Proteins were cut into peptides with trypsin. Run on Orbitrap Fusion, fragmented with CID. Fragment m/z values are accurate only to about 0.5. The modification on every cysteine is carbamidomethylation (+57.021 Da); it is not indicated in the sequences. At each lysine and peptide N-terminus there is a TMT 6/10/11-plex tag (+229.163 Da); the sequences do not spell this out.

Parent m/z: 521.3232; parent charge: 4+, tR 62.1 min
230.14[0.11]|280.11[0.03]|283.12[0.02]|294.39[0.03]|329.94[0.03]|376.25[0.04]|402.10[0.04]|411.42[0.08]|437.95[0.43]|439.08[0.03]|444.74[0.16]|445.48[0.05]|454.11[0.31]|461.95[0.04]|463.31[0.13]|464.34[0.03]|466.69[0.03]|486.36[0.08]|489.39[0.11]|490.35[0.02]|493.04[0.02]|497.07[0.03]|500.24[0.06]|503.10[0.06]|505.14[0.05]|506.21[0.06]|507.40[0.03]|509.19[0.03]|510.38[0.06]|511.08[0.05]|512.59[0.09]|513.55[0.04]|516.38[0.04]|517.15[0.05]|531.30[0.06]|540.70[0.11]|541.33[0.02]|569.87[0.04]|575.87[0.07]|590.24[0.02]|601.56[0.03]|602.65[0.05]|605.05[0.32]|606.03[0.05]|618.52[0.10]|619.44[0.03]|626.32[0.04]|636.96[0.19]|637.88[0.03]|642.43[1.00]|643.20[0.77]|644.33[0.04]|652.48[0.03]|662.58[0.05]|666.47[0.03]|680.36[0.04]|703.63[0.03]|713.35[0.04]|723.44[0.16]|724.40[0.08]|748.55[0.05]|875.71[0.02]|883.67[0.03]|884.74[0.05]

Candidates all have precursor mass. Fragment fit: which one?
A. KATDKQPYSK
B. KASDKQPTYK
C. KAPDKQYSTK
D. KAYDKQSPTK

Result: A, KATDKQPYSK. Ion types: b and y; matched: 17 for A, 6 for B, 8 for C and 7 for D.

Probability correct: 99%
Interpreted peaks: y1 376.25; y2 463.31; y3 626.32; y4 723.44; y6²⁺ 605.05; b4²⁺ 437.95; b5³⁺ 411.42; b6³⁺ 454.11; b8³⁺ 540.70; y2 M+1 464.34; y4 M+1 724.40